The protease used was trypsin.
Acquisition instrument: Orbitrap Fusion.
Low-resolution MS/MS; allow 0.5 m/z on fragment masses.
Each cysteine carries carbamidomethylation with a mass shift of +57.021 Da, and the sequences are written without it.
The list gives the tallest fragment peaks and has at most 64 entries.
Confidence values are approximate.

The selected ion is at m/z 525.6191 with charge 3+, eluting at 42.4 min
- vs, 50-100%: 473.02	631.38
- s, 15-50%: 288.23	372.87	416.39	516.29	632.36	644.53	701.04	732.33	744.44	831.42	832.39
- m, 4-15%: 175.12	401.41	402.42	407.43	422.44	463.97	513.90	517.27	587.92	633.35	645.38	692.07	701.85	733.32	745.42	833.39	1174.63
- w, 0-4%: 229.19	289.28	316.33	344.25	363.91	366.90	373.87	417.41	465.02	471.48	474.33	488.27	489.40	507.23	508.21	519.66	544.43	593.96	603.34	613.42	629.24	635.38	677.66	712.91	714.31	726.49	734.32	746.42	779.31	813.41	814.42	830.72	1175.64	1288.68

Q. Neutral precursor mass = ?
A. The expression (m/z − 1.00728) × 3 evaluates to 1573.835 Da.

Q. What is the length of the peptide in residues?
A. It has 13 residues.

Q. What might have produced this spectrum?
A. QFIVDEVLDDLIR (confidence 99%)

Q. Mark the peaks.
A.
- y1, 175.12
- y2, 288.23
- y5++, 316.33
- b6++, 366.90
- y6++, 372.87
- y3, 401.41
- b7++, 416.39
- y7++, 422.44
- b8-H2O++, 463.97
- b8++, 473.02
- b4, 488.27
- y4, 516.29
- y4 M+1, 517.27
- y9++, 544.43
- b10++, 587.92
- y10++, 593.96
- b5, 603.34
- y5-H2O, 613.42
- y5, 631.38
- y5 M+1, 632.36
- b11-H2O++, 635.38
- b11++, 644.53
- b12++, 701.04
- b6-H2O, 714.31
- b6, 732.33
- b6 M+1, 733.32
- y6, 744.44
- y6 M+1, 745.42
- b7-H2O, 813.41
- b7, 831.42
- b7 M+1, 832.39
- b10, 1174.63
- b10 M+1, 1175.64

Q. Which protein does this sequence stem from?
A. Uncharacterized protein (PTZ04_20785, A0ABT5UXY8), residues 410 to 422 (other genes whose proteins hold it: 2).